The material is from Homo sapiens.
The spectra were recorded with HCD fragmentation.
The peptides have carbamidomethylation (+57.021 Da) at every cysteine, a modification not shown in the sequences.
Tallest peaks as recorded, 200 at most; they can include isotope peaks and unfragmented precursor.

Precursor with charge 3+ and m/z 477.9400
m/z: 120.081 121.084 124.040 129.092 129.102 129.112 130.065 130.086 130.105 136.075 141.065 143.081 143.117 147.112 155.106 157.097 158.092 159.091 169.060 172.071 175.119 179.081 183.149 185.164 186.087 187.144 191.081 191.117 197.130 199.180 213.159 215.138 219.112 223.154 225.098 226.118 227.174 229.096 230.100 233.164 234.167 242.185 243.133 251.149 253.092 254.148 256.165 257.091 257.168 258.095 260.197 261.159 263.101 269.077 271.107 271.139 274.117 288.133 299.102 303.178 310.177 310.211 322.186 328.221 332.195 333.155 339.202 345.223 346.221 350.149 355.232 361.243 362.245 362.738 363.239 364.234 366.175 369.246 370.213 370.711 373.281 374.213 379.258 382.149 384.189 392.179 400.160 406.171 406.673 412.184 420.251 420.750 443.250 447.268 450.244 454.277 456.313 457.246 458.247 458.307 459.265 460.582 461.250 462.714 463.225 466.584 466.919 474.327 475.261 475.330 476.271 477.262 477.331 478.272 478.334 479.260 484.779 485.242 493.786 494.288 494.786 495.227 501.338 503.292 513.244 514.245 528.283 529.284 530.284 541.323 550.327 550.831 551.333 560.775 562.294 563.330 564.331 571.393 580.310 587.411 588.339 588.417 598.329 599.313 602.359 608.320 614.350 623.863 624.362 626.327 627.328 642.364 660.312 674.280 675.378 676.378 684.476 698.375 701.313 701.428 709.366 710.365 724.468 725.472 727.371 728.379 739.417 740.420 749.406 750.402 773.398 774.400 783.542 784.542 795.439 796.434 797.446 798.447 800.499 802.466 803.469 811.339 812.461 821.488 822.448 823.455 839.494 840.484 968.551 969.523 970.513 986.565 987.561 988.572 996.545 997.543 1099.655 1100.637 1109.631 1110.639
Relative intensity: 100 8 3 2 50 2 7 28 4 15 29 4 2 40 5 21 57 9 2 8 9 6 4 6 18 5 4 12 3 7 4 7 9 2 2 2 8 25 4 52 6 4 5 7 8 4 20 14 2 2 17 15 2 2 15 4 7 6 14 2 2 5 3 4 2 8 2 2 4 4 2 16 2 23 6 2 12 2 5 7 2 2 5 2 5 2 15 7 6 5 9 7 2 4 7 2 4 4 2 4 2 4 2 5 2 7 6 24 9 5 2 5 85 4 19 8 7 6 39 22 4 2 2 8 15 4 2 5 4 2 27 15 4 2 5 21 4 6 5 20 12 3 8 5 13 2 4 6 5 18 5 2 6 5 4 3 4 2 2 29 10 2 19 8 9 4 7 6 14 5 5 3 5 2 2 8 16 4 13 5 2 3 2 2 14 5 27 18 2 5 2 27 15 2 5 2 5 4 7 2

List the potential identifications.
NAFLFDHLLTLK (confidence 0.90)

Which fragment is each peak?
{"120.08": "immonium F", "121.08": "immonium F iso1", "129.10": "y1-H2O", "130.09": "y1-NH3", "147.11": "y1", "158.09": "a2", "169.06": "b2-NH3", "186.09": "b2", "242.19": "y2-H2O", "260.20": "y2", "310.21": "internal-LLT-H2O", "328.22": "internal-LLT", "332.20": "internal-AFL", "333.16": "b3", "361.24": "y3", "362.25": "y3 iso1", "362.74": "y6(2+)", "363.24": "y6(2+) iso1", "364.23": "internal-HLL", "366.18": "internal-DHL", "400.16": "internal-FDH", "420.25": "y7(2+)", "420.75": "y7(2+) iso1", "456.31": "y4-H2O", "474.33": "y4", "475.33": "y4 iso1", "479.26": "internal-AFLF", "484.78": "y8-H2O(2+)", "493.79": "y8(2+)", "494.29": "y8(2+) iso1", "494.79": "y8(2+) iso2", "513.24": "internal-LFDH", "514.25": "internal-LFDH iso1", "541.32": "y9-H2O(2+)", "550.33": "y9(2+)", "550.83": "y9(2+) iso1", "551.33": "y9(2+) iso2", "587.41": "y5", "588.42": "y5 iso1", "623.86": "y10(2+)", "624.36": "y10(2+) iso1", "724.47": "y6", "725.47": "y6 iso1", "821.49": "y7-H2O", "839.49": "y7", "968.55": "y8-H2O", "986.57": "y8", "987.56": "y8 iso1", "988.57": "y8 iso2", "1099.66": "y9"}

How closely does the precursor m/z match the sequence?
The theoretical m/z is 477.9380, which gives an error of +4.2 ppm.

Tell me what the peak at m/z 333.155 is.
m/z 333.155 is due to b3, that is, the first 3 residues (NAF), charge 1+.

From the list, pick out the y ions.
y1, y2, y3, y4, y5, y6, y7, y8, y9 and y10.